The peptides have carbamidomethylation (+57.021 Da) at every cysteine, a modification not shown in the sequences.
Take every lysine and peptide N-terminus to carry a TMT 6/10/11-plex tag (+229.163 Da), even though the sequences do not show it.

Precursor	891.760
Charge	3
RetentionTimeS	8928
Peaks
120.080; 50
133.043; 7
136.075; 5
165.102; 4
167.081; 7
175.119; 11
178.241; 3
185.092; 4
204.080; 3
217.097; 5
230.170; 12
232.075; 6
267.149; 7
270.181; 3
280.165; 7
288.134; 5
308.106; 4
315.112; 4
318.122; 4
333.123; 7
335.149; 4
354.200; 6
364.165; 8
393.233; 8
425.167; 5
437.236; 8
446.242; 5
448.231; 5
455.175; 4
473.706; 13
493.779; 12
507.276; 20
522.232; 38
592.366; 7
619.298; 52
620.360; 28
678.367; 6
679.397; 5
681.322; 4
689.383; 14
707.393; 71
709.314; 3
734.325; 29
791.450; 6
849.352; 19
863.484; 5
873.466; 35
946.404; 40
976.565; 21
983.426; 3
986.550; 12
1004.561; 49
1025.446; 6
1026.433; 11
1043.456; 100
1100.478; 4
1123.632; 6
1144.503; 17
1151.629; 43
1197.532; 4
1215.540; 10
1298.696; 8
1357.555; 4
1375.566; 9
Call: YNLSPSIFFCATPPDDGNLCR
Est. probability: 0.99
Lower-ranked matches: none
Modified residues: only the fixed ones
Formula: C115[13C]4H178N29[15N]O36S2
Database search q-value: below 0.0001
Species: Felis catus
Observed mass: 2672.258 Da
Stretches of unproven order: P5-I7, G17-N18
Fragment annotation: 120.080: F immonium, 133.043: C(cam) immonium, 136.075: Y immonium, 167.081: internal-SP-H2O, 175.119: y1, 185.092: internal-SP, 204.080: internal-CA-CO, 230.170: intact tag, 232.075: internal-CA, 308.106: internal-FC, 315.112: internal-CAT-H2O, 318.122: y2-NH3, 333.123: internal-CAT, 335.149: y2, 393.233: b1, 425.167: internal-PPDD, 448.231: y3, 455.175: internal-FFC, 473.706: y8 2+, 507.276: b2, 522.232: y9 2+, 592.366: a3, 619.298: y5, 620.360: b3, 679.397: a4, 689.383: b4-H2O, 707.393: b4, 734.325: y6, 849.352: y7, 873.466: b6-H2O, 946.404: y8, 976.565: a7, 986.550: b7-H2O, 1004.561: b7, 1025.446: y9-H2O, 1026.433: y9-NH3, 1043.456: y9, 1123.632: a8, 1144.503: y10, 1151.629: b8, 1197.532: y11-H2O, 1215.540: y11, 1298.696: b9, 1357.555: y12-H2O, 1375.566: y12

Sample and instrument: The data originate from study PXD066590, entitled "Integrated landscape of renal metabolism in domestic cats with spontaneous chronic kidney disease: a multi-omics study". Source species: Felis catus. Recorded for this sample: material: kidney medulla. The peptides come from proteins digested with trypsin. MS used: Orbitrap Fusion Lumos.